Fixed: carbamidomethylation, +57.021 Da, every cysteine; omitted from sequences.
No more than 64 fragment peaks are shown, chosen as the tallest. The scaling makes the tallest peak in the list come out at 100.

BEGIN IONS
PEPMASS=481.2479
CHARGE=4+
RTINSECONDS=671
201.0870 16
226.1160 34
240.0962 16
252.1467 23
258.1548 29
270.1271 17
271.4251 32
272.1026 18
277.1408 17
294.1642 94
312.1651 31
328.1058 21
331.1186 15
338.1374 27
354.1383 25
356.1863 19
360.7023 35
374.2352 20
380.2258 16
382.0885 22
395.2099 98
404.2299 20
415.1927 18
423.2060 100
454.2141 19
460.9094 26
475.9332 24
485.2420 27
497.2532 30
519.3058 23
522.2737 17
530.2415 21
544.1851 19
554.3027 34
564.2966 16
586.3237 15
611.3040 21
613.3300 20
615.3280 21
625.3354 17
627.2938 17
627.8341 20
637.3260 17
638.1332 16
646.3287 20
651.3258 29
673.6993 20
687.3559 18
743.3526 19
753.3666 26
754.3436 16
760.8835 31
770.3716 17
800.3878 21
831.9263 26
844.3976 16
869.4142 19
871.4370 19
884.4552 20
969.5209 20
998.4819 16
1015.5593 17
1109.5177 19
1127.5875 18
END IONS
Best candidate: RHEVEQQNIREELNK
Est. probability: 99%
Mods: none
Formula: C79H132N28O28
Calculated monoisotopic mass: 1920.9766 Da
Precursor mass error: -7.3 ppm
Intensity explained: 31%
Protein's organism: Mus musculus
Peak assignments: b3 (423.2060) | a3 (395.2099) | b2 (294.1642) | b5 (651.3258) | y4++ (252.1467) | y3 (374.2352) | y10-NH3++ (627.8341) | b7++ (454.2141) | internal REE (415.1927) | b2-NH3 (277.1408) | b4 (522.2737) | b10-NH3++ (637.3260) | y8 (1015.5593)

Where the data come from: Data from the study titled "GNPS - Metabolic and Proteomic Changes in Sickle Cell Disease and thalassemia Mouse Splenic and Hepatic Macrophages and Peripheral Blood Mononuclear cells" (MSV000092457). Sample from Mus musculus. Sample details: material: spleen macrophages; health: beta-thalassemia; genotype: Hbbth3/+ (heterozygous beta1/beta2 globin deletion). Enzyme: trypsin. Run on timsTOF Pro 2.